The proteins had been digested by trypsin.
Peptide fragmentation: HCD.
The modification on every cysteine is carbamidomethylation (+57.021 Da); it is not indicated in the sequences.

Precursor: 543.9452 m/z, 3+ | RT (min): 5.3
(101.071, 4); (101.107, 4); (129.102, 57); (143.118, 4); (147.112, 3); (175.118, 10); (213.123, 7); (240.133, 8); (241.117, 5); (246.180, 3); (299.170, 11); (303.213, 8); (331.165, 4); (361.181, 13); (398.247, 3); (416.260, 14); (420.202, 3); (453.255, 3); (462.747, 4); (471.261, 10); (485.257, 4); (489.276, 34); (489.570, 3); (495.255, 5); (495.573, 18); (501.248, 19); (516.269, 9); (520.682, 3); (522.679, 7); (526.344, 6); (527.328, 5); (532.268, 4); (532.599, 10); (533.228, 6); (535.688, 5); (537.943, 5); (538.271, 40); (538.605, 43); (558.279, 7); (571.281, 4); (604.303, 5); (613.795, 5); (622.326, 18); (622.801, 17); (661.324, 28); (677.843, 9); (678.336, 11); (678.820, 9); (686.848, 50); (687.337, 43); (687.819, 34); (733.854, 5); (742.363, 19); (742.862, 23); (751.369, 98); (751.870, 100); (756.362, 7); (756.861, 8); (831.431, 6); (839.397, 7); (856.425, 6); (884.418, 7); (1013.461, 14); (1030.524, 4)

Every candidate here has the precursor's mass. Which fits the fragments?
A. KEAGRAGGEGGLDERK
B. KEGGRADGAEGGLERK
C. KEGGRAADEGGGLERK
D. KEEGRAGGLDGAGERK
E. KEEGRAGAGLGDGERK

E: KEEGRAGAGLGDGERK. Matching b and y ions: 6 for A, 6 for B, 6 for C, 9 for D and 15 for E.

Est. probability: 99%
Explained peaks:
a1	101.107
y1-H2O	129.102
y1	147.112
b2-H2O	240.133
b2-NH3	241.117
int GAGL	299.170
y2	303.213
y6++	331.165
b9-NH3++	420.202
y4-H2O	471.261
b10++	485.257
y4	489.276
y15+++	501.248
parent-H2O+++	537.943
parent-NH3+++	538.271
parent-NH3+++ 13C	538.605
b12++	571.281
y5	604.303
y13++	622.326
y6	661.324
y14-H2O++	677.843
y14-NH3++	678.336
y14++	686.848
b15-NH3++	733.854
b15++	742.363
y15-NH3++	742.862
y15++	751.369
y15++ 13C	751.870
y8	831.431
b9-NH3	839.397
b9	856.425
y11	1030.524